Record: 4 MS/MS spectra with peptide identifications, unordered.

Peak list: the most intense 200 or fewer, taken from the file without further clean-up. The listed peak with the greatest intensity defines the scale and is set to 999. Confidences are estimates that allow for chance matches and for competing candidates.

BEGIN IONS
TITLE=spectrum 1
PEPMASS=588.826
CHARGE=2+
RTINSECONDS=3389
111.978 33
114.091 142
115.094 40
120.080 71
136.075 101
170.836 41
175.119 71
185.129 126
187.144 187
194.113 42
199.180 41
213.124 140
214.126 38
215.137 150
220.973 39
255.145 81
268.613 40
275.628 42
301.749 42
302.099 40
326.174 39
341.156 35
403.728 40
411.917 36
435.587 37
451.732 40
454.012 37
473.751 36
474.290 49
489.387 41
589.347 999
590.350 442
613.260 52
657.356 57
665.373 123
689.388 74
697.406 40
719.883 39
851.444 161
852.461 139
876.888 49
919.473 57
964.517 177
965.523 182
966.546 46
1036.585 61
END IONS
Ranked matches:
1. [Acetyl]-VALYVDWIR 0.98
Modifications: acetylation on the N-terminus; Observed mass: 1175.637 Da
Fragment assignments: 114.091 (a1); 136.075 (Y immonium); 175.119 (y1); 185.129 (a2); 213.124 (b2); 214.126 (b2 isotope); 474.290 (y3); 851.444 (y6); 964.517 (y7); 965.523 (y7 isotope)

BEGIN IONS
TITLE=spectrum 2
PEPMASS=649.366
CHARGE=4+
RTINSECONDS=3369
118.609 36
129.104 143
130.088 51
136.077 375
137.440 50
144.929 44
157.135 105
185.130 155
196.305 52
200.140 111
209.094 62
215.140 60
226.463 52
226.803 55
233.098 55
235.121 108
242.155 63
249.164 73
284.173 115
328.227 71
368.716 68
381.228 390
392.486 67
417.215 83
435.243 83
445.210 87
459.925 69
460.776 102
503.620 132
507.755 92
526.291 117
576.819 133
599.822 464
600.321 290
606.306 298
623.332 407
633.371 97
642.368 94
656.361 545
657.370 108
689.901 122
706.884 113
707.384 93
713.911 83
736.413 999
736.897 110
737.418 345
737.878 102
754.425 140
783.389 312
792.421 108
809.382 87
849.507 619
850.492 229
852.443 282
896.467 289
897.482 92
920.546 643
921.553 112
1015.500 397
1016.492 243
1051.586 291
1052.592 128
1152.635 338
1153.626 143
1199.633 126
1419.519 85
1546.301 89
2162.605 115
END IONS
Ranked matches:
1. QPAKPPYSYIALITMAILQNPHK 0.90
Modifications: none; Observed mass: 2593.435 Da
Fragment assignments: 129.104 (y1-H2O); 130.088 (y1-NH3); 136.077 (Y immonium); 157.135 (int. IA-CO); 185.130 (int. IA); 200.140 (int. AK); 209.094 (b2-NH3); 215.140 (int. IT); 233.098 (int. TM); 235.121 (int. PH); 242.155 (int. LQ); 284.173 (y2); 328.227 (int. LIT); 368.716 (y6 2+); 381.228 (y3); 445.210 (int. PPYS); 460.776 (y8 2+); 507.755 (b9-H2O 2+); 526.291 (y9 2+); 576.819 (y10 2+); 599.822 (b11-H2O 2+); 600.321 (b11-H2O 2+ isotope); 606.306 (y5-NH3); 623.332 (y5); 633.371 (y11 2+); 656.361 (b12-H2O 2+); 689.901 (y12 2+); 736.413 (y6); 737.418 (y6 isotope); 849.507 (y7); 852.443 (b8-NH3); 920.546 (y8); 921.553 (y8 isotope); 1015.500 (b9-NH3); 1051.586 (y9); 1052.592 (y9 isotope); 1152.635 (y10); 1199.633 (b11-NH3)

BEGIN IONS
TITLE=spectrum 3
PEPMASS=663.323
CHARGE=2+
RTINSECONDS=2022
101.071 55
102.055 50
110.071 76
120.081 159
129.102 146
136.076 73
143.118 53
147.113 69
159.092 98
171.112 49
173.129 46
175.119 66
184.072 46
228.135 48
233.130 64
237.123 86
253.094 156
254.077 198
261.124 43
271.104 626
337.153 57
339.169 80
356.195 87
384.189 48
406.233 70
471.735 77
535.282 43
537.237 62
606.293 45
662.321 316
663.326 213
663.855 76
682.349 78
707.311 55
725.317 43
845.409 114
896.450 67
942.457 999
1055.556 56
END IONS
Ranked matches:
1. [Acetyl]-NNIPYFETSAK 0.99
Modifications: acetylation on the N-terminus; Observed mass: 1324.631 Da
Fragment assignments: 102.055 (E immonium); 120.081 (F immonium); 129.102 (y1-H2O); 136.076 (Y immonium); 147.113 (y1); 228.135 (int. NI); 233.130 (int. PY-CO); 253.094 (b2-H2O); 254.077 (b2-NH3); 261.124 (int. PY); 271.104 (b2); 356.195 (a3); 384.189 (b3); 406.233 (y4); 471.735 (y8 2+); 535.282 (y5); 537.237 (int. PYFE); 663.326 (prec 2+); 682.349 (y6); 725.317 (int. PYFETS); 845.409 (y7); 942.457 (y8); 1055.556 (y9)

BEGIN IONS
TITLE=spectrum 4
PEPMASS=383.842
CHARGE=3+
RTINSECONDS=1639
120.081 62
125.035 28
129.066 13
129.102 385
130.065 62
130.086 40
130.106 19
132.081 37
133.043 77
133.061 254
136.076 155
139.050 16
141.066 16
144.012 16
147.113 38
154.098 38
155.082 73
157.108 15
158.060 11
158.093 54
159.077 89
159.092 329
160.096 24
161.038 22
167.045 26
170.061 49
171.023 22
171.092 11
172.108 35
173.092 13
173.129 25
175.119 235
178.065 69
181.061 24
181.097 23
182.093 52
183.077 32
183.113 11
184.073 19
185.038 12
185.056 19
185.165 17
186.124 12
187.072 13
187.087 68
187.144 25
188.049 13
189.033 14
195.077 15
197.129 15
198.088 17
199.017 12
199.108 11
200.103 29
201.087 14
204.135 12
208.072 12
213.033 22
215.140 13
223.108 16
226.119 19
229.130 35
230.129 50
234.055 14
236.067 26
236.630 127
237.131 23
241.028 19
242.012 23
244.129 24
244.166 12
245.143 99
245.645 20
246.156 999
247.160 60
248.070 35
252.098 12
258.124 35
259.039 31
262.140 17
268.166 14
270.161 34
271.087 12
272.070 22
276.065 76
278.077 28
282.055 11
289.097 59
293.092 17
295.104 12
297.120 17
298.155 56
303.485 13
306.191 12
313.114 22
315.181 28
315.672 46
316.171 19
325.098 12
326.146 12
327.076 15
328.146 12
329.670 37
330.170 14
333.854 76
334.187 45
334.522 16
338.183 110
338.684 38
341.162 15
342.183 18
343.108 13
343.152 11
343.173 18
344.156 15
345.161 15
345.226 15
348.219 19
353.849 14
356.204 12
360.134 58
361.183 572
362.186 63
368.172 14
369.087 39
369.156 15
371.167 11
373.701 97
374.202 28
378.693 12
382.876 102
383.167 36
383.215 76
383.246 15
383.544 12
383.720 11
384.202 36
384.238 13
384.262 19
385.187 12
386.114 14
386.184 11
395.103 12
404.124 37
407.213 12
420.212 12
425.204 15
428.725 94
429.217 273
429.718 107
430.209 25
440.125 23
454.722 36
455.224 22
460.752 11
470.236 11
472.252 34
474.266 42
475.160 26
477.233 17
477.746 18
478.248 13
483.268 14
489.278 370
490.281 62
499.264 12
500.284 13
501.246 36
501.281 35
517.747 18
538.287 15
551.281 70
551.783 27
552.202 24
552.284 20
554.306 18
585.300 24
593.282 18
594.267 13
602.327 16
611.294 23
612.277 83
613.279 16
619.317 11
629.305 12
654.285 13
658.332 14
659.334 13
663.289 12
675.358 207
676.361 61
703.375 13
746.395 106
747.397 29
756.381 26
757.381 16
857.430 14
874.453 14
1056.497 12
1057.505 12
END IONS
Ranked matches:
1. DC[Carbamidomethyl]QAWKDAR 0.99
Modifications: carbamidomethylation on C2; Observed mass: 1148.504 Da
Fragment assignments: 133.043 (C(cam) immonium); 157.108 (y1-H2O); 158.093 (y1-NH3); 159.077 (int. DA-CO); 159.092 (W immonium); 160.096 (W immonium isotope); 172.108 (int. QA-CO); 175.119 (y1); 181.097 (y3 2+); 187.072 (int. DA); 200.103 (int. QA); 229.130 (y2-NH3); 230.129 (int. AW-CO); 236.630 (y4-NH3 2+); 237.131 (y4-NH3 2+ isotope); 244.129 (int. KD); 245.143 (y4 2+); 245.645 (y4 2+ isotope); 246.156 (y2); 247.160 (y2 isotope); 248.070 (a2); 258.124 (int. AW); 276.065 (b2); 289.097 (int. C[Carbamidomethyl]Q); 315.181 (int. WK); 329.670 (y5-NH3 2+); 330.170 (y5-NH3 2+ isotope); 338.183 (y5 2+); 338.684 (y5 2+ isotope); 343.173 (y3-H2O); 344.156 (y3-NH3); 360.134 (int. C[Carbamidomethyl]QA); 361.183 (y3); 362.186 (y3 isotope); 373.701 (y6 2+); 374.202 (y6 2+ isotope); 386.114 (b3-H2O); 386.184 (int. QAW); 404.124 (b3); 428.725 (y7-H2O 2+); 429.217 (y7-NH3 2+); 429.718 (y7-NH3 2+ isotope); 430.209 (int. WKD); 472.252 (y4-NH3); 475.160 (b4); 489.278 (y4); 490.281 (y4 isotope); 501.246 (int. AWKD); 517.747 (y8 2+); 658.332 (y5-NH3); 675.358 (y5); 676.361 (y5 isotope); 746.395 (y6); 747.397 (y6 isotope); 857.430 (y7-NH3); 874.453 (y7)

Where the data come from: Sampled organism(s): Homo sapiens. Protease for the digest: trypsin. Peptide fragmentation: HCD.